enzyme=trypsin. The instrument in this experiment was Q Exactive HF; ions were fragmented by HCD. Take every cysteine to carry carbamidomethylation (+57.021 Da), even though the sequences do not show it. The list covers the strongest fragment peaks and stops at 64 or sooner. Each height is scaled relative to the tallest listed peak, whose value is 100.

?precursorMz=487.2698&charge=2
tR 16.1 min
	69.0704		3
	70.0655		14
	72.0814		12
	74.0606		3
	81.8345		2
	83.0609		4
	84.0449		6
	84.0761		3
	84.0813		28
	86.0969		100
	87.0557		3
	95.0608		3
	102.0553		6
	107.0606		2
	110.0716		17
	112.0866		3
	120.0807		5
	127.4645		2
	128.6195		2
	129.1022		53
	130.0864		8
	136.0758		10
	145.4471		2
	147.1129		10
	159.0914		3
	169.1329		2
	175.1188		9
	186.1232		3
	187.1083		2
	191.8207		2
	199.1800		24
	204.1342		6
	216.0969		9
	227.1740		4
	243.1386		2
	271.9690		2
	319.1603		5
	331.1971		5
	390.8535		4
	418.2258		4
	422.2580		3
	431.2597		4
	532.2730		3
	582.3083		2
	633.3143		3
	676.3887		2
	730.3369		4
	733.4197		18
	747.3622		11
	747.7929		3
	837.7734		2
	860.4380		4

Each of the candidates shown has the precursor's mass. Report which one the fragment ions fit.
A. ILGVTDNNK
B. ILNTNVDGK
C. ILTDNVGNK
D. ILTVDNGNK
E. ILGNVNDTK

B = ILNTNVDGK. Matches among the b and y ions: 4 for A, 9 for B, 4 for C, 4 for D and 4 for E.

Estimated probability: 99%
What each peak is:
72.0814: imm. V
74.0606: imm. T
84.0813: imm. K-NH3
86.0969: imm. L/I
87.0557: imm. N
129.1022: y1-H2O
130.0864: y1-NH3
147.1129: y1
186.1232: y2-H2O
187.1083: y2-NH3
199.1800: a2
204.1342: y2
216.0969: int(NT)
227.1740: b2
319.1603: y3
418.2258: y4
532.2730: y5
633.3143: y6
730.3369: y7-NH3
747.3622: y7
860.4380: y8